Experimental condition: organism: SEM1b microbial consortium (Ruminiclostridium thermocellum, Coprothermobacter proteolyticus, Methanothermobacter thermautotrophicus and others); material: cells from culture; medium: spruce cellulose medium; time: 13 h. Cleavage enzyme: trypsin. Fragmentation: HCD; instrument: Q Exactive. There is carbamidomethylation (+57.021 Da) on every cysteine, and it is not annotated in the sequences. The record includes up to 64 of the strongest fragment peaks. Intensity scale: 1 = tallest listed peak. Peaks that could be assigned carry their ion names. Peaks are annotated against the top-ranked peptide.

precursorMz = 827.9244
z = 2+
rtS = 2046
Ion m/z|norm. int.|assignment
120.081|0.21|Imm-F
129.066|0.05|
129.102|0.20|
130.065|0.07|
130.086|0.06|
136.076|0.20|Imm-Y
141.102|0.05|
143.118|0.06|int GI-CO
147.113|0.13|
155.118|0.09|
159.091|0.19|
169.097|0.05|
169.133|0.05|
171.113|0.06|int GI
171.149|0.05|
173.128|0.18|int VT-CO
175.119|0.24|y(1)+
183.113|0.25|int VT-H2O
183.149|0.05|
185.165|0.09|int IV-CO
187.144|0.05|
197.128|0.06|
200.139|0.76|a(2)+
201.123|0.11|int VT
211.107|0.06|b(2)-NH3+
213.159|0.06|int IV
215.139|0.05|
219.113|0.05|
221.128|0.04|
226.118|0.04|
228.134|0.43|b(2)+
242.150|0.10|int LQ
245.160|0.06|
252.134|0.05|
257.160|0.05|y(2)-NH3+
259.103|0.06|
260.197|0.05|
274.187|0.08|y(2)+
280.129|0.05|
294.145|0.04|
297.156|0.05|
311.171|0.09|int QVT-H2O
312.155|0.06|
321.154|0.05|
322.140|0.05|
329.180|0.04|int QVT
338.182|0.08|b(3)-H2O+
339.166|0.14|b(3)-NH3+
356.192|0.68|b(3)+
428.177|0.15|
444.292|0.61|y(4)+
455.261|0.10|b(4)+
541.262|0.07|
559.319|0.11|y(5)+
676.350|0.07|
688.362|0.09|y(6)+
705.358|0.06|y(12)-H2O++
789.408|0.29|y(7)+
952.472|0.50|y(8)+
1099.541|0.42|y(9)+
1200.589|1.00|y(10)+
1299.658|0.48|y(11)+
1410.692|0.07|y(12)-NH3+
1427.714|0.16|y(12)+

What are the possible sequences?
1) NLQVTFYTEDGIVR: 99%

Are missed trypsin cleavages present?
No.